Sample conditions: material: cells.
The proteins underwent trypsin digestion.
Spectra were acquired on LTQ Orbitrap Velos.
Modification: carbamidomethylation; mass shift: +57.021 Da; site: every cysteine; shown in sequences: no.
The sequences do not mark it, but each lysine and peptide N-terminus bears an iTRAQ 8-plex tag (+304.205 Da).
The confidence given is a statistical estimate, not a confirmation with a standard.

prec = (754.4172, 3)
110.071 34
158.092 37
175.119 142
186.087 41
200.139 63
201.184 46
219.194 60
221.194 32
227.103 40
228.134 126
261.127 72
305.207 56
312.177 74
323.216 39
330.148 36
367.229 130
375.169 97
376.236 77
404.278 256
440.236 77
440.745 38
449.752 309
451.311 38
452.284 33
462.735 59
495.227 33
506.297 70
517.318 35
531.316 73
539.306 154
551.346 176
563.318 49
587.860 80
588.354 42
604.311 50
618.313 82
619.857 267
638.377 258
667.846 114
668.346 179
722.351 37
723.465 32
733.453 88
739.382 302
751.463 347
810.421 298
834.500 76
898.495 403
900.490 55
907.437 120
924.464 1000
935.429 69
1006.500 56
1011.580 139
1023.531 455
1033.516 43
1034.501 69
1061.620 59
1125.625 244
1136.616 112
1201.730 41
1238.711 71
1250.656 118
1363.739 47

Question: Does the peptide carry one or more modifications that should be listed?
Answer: Yes. To be listed: oxidation on M5.

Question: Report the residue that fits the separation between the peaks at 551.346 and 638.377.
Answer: With a residue mass of 87.032, serine (S) matches the gap of 87.031.

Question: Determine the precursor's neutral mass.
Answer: 2260.230 Da, the result of (m/z minus 1.00728) times 3.

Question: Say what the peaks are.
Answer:
175.119: y1
312.177: y2
440.236: y3
539.306: y4
668.346: y5
739.382: y6
810.421: y7
924.464: y8
462.735: y8++
1023.531: y9
1136.616: y10
1250.656: y11
1363.739: y12
404.278: b1
551.346: b2
638.377: b3
751.463: b4
898.495: b5
1011.580: b6
1125.625: b7
1238.711: b8
158.092: y1-NH3
722.351: y6-NH3
907.437: y8-NH3
1006.500: y9-NH3
733.453: b4-H2O
834.500: b5-CH4SO
1061.620: b7-CH4SO
723.465: a4
186.087: int(NA)
200.139: int(LN-CO)
228.134: int(LN)
261.127: int(IM[+15.9949])
375.169: int(M[+15.9949]LN)
495.227: int(FSIM[+15.9949])
110.071: immonium H

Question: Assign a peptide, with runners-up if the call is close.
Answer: VFSIM[+15.9949]LNLVNAAEVQHR (99%)

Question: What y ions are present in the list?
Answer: y1, y2, y3, y4, y5, y6, y7, y8, y9, y10, y11 and y12.

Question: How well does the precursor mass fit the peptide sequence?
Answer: The calculated m/z equals 754.4174; accordingly, the error equals -0.3 ppm.

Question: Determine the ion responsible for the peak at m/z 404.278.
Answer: The signal at m/z 404.278 corresponds to b1, namely the first residue (V), charge 1+.